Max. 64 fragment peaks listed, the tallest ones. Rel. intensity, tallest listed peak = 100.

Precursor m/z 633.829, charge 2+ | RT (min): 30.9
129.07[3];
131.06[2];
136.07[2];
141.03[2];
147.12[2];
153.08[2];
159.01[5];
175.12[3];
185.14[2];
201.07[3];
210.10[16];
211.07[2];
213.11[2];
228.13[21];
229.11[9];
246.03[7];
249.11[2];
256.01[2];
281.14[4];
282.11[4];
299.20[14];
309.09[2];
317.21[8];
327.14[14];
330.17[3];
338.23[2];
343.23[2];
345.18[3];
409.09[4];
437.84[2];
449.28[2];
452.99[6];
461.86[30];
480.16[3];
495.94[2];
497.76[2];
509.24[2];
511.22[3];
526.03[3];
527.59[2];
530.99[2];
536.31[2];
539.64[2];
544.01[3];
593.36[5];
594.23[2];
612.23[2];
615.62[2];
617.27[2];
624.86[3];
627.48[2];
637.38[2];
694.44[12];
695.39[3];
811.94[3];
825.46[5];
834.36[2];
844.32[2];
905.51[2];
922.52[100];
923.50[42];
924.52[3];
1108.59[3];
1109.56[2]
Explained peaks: [(175.12, "y_1"), (338.23, "y_2"), (409.09, "y_3"), (480.16, "y_4"), (593.36, "y_5"), (694.44, "y_6"), (825.46, "y_7"), (922.52, "y_8"), (461.86, "y_8^2"), (1108.59, "y_10"), (159.01, "b_2"), (246.03, "b_3"), (345.18, "b_4"), (905.51, "y_8-NH3"), (141.03, "b_2-H2O"), (228.13, "b_3-H2O"), (327.14, "b_4-H2O"), (131.06, "a_2"), (317.21, "a_4"), (624.86, "prec-H2O^2"), (594.23, "y_5 isotope"), (695.39, "y_6 isotope"), (923.50, "y_8 isotope"), (1109.56, "y_10 isotope")]
Peptide: ASSVPMTIAAYR
Confidence in the match: 0.99
Elemental formula: C55H91N15O17S
Intensity explained: 69%
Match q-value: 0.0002
Protein: 4-hydroxy-3-methylbut-2-en-1-yl diphosphate synthase (flavodoxin) (ispG, B8I6E1)
Species: Ruminiclostridium cellulolyticum
Observed mass: 1265.643 Da
Order not shown by the fragments: A1-S2

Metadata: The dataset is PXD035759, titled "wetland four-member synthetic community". The sample: organism: Ruminiclostridium cellulolyticum + Desulfovibrio vulgaris + Methanospirillum hungatei + Methanosaeta concilii; strain: H10 + Hildenborough + JF-1 + GP6; material: cells (quad-culture cell pellet); medium: modified VM medium with 10 g/L cellulose. Proteins were cut into peptides with trypsin. The instrument in this experiment was LTQ Orbitrap Elite; ions were fragmented by HCD. Expect fragment mass errors of up to 0.5 m/z.